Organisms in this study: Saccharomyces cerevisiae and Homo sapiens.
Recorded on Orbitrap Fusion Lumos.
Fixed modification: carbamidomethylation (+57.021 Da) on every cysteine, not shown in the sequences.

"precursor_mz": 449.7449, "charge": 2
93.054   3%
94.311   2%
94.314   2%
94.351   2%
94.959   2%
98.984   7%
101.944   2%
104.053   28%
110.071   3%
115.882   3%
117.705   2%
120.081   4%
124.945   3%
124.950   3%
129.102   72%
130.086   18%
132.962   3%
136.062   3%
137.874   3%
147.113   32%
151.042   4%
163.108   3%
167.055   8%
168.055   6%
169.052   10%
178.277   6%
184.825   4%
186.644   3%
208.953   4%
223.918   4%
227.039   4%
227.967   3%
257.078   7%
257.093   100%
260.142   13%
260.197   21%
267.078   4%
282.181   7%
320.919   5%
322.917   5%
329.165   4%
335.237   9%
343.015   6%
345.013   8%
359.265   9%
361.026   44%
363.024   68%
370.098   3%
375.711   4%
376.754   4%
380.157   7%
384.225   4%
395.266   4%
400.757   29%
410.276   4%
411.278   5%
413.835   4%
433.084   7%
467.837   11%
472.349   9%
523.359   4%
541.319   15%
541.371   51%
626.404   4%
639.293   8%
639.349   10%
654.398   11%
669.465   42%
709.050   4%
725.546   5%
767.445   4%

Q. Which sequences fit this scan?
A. MKS[Phospho]LVLK (firm)

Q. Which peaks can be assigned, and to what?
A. 104.053 -> imm. M; 129.102 -> y1-H2O; 130.086 -> y1-NH3; 147.113 -> y1; 260.142 -> b2; 260.197 -> y2; 329.165 -> b3-H3PO4; 335.237 -> y6-H3PO4++; 359.265 -> y3; 375.711 -> y6-NH3++; 380.157 -> int S[Phospho]LV; 384.225 -> y6++; 400.757 -> precursor-H3PO4++; 472.349 -> y4; 541.319 -> b5-H3PO4; 541.371 -> y5-H3PO4; 639.293 -> b5; 639.349 -> y5; 654.398 -> b6-H3PO4; 669.465 -> y6-H3PO4; 767.445 -> y6

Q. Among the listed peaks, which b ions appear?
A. b2 and b5.

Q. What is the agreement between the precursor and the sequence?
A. Calculated m/z 449.7452 implies an error of -0.7 ppm.

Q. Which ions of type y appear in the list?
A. y1, y2, y3, y4, y5 and y6.

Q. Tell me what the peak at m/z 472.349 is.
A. The peak at m/z 472.349 is assigned to y4, which represents the last 4 residues (LVLK), charge 1+.